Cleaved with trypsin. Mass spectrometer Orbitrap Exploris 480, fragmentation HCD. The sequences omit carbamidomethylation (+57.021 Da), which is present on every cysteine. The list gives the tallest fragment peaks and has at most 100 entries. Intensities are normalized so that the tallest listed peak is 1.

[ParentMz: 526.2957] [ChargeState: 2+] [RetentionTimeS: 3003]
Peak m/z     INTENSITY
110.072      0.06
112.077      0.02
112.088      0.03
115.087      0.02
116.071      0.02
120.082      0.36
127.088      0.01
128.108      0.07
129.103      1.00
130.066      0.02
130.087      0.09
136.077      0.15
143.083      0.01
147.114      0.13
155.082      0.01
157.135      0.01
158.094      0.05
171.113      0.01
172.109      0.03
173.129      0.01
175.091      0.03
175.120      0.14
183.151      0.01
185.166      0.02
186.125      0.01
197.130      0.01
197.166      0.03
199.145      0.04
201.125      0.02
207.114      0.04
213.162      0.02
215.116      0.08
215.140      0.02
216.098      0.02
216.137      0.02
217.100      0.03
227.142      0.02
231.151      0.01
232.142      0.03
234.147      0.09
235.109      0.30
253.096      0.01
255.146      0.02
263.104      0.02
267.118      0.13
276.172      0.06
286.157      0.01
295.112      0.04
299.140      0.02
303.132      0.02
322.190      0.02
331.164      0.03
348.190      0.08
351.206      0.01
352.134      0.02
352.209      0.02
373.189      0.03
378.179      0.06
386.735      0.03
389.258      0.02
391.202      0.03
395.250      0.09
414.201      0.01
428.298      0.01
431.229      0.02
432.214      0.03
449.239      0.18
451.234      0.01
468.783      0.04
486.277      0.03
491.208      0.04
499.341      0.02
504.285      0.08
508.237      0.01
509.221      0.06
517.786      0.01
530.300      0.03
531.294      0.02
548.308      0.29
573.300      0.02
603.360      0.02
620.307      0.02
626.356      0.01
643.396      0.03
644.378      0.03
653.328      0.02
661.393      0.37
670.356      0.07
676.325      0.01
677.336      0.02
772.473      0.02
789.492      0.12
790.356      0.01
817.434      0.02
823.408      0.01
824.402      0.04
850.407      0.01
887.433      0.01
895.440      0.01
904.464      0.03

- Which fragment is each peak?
  immonium F	120.082
y(1)-H2O+	129.103
y(1)-NH3+	130.087
y(1)+	147.114
int VT-CO	173.129
int IV-CO	185.166
int VT	201.125
int IV	213.162
int TN	216.098
y(2)-H2O+	216.137
y(2)+	234.147
a(2)+	235.109
b(2)+	263.104
int FK	276.172
int TNS	303.132
y(3)-NH3+	331.164
y(3)+	348.190
b(3)-H2O+	373.189
y(7)-NH3++	386.735
int FKI	389.258
b(3)+	391.202
y(7)++	395.250
y(4)-H2O+	431.229
y(4)-NH3+	432.214
y(4)+	449.239
y(8)++	468.783
b(4)-H2O+	486.277
b(4)+	504.285
prec-NH3++	517.786
y(5)-H2O+	530.300
y(5)+	548.308
b(5)+	603.360
y(6)+	661.393
y(7)+	789.492

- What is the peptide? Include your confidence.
  DFKIVTNSK
Confidence: 99%

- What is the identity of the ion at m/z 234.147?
  You are looking at y(2)+ at m/z 234.147, which corresponds to the last 2 residues (SK), charge 1+.

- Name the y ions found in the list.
  y1, y2, y3, y4, y5, y6, y7 and y8.

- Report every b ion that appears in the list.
  b2, b3, b4 and b5.

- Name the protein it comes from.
  Vitellogenin (VG, Q27309), residues 811 to 819 (not unique: other genes encoding it, 1).